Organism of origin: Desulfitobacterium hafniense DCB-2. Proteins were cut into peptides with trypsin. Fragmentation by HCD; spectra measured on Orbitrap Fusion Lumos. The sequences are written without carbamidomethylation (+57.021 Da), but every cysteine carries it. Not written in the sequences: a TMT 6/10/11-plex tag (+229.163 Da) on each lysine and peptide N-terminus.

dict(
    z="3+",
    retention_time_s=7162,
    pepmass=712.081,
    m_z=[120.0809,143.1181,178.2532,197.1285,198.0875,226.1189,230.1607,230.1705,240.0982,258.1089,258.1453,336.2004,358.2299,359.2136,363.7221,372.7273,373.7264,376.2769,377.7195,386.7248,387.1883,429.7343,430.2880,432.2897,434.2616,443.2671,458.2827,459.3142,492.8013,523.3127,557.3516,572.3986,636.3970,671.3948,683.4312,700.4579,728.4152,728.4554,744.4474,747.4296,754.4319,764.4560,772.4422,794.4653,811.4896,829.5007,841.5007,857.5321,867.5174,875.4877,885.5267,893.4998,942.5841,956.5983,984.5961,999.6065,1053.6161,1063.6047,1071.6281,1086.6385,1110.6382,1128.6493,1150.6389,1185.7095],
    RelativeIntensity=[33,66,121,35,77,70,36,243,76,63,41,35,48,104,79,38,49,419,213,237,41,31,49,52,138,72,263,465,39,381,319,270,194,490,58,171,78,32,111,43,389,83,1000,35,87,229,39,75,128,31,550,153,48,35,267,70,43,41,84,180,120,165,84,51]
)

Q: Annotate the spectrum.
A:
376.28	y1 +K
523.31	y2 +M(+15.99)
636.40	y3 +L
764.46	y4 +Q
893.50	y5 +E
1063.60	y7 +GI
1150.64	y8 +S
359.21	b1 +E
458.28	b2 +V
557.35	b3 +V
671.39	b4 +N
772.44	b5 +T
885.53	b6 +L
984.60	b7 +V
1071.63	b8 +S
1128.65	b9 +G
459.31	y2-CH4SO
572.40	y3-CH4SO
700.46	y4-CH4SO
747.43	y4-NH3
829.50	y5-CH4SO
875.49	y5-H2O
942.58	y6-CH4SO
999.61	y7-CH4SO
1086.64	y8-CH4SO
1185.71	y9-CH4SO
754.43	b5-H2O
867.52	b6-H2O
1053.62	b8-H2O
1110.64	b9-H2O
430.29	a2
744.45	a5
857.53	a6
956.60	a7
240.10	int EQ-H2O
258.11	int EQ
258.15	int SGI
387.19	int SGIE
230.17	intact tag

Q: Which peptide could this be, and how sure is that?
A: EVVNTLVSGIEQLM(+15.99)K
Chance of being right: 99%
Lower-ranked matches: none found

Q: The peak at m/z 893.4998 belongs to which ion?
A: Ion: y5. m/z: 893.4998. Corresponds to the last 5 residues (EQLMK), charge 1+.